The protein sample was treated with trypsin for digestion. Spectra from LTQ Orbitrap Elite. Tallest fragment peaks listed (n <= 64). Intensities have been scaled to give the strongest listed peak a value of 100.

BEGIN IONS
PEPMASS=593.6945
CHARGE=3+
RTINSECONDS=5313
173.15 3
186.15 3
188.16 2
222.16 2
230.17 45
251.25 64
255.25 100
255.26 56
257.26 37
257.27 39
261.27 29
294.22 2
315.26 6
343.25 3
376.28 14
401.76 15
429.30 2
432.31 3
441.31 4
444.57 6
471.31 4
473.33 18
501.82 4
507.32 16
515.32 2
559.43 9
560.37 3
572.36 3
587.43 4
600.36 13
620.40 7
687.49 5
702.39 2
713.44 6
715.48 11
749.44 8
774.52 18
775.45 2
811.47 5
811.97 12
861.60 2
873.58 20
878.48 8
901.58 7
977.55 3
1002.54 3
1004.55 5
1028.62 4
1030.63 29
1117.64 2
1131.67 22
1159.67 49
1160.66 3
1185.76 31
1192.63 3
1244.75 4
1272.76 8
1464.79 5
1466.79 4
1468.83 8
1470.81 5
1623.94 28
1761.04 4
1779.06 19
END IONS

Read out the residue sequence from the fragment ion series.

The precursor m/z of 593.6945 at charge 3+ translates to a neutral mass of 1778.062 Da.

From the C-terminus, the y series, with water plus one proton (19.018) as its origin:
y1 376.28: +357.26 = K(+229.16)
y2 507.32: +131.04 = M
y3 620.40: +113.08 = L/I
y4 749.44: +129.04 = E
y5 878.48: +129.04 = E
y6 977.55: +99.07 = V
y8 1192.63: +215.08 = possibly N + T, or Q + S
From: last y ion; to: whole peptide (MH+); difference: 586.44 = K(+229.16) with the terminal +229.16

Reading the b ions from the N-terminus, with a proton (1.007) as the start:
b1 587.43: +586.42 = K(+229.16) with the terminal +229.16
b2 715.48: +128.05 = Q
b4 901.58: +186.10 = possibly S + V
b5 1030.63: +129.05 = E
b6 1159.67: +129.04 = E
b7 1272.76: +113.09 = L/I
Last b ion to whole peptide (MH+, less water): 488.30 = possibly K(+229.16) + M

Across the two ladders, b 715.48 to the complement of y 977.55: 87.05 = S

[TMT6plex]-K[TMT6plex]QSVEEIMK[TMT6plex], calculated mass 1778.058 Da, is the peptide that was matched. The ladders do not distinguish L from I.

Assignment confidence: high, 99%
Explained peaks: 230.17 = intact tag, 294.22 = b1++, 376.28 = y1, 401.76 = b3++, 507.32 = y2, 559.43 = a1, 587.43 = b1, 620.40 = y3, 687.49 = a2, 702.39 = b8++, 715.48 = b2, 749.44 = y4, 774.52 = a3, 873.58 = a4, 878.48 = y5, 901.58 = b4, 977.55 = y6, 1030.63 = b5, 1131.67 = a6, 1159.67 = b6, 1192.63 = y8, 1244.75 = a7, 1272.76 = b7, 1779.06 = parent